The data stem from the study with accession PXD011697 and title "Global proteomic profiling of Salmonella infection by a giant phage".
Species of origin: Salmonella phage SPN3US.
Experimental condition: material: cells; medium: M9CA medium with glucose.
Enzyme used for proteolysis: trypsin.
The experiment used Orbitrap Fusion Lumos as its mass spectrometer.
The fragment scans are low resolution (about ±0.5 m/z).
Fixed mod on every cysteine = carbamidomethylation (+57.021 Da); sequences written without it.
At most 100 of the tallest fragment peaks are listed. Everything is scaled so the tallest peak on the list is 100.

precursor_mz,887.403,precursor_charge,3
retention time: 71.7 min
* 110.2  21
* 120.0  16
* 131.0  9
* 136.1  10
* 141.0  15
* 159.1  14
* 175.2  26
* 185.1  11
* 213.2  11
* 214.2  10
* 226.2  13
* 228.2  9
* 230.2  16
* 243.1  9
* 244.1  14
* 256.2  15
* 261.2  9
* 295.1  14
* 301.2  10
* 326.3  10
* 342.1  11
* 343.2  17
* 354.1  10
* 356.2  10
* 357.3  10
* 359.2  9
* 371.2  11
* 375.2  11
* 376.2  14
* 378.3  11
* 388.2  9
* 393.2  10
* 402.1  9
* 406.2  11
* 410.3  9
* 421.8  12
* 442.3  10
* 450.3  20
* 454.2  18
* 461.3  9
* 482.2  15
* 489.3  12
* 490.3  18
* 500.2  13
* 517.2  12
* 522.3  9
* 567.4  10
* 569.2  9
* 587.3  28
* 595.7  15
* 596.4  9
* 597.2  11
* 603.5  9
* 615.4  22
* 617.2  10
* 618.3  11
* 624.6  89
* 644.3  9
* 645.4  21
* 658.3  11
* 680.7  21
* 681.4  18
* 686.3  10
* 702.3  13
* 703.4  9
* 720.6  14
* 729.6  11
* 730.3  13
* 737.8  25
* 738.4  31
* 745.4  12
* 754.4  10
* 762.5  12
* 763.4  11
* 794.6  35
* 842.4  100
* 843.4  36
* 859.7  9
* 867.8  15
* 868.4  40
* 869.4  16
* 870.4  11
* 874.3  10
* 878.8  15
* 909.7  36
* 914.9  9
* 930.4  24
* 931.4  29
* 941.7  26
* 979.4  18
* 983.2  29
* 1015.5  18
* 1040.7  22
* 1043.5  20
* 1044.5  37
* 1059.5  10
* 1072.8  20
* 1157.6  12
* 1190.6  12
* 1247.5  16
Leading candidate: GTDNEDFM[Oxidation]FLNLGPNHPSAHGAFR, probability 0.99
Molecular formula: C116H166N34O37S | Calculated monoisotopic mass: 2659.1874 Da | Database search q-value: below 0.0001 | Measured neutral mass: 2659.187 Da | Residues whose order the peaks leave open: G1-T2, D3-N4, M8-F9, L10-L12, P14-H16, S18-A19, A22-F23
Peak assignments: 110.2 is imm(H), 120.0 is imm(F), 141.0 is b2-H2O, 159.1 is b2, 175.2 is y1, 371.2 is b4-NH3, 375.2 is y3-H2O, 376.2 is y3-NH3, 388.2 is b4, 393.2 is y3, 450.3 is y4, 500.2 is b5-NH3, 517.2 is b5, 587.3 is y5, 624.6 is y12++, 737.8 is y14++ or b20+++, 745.4 is y7, 794.6 is y15++, 842.4 is y8, 843.4 is y8 13C, 868.4 is y16++ or y23+++, 909.7 is b16++, 941.7 is y17++, 1015.5 is y18++, 1072.8 is y19++, 1190.6 is y11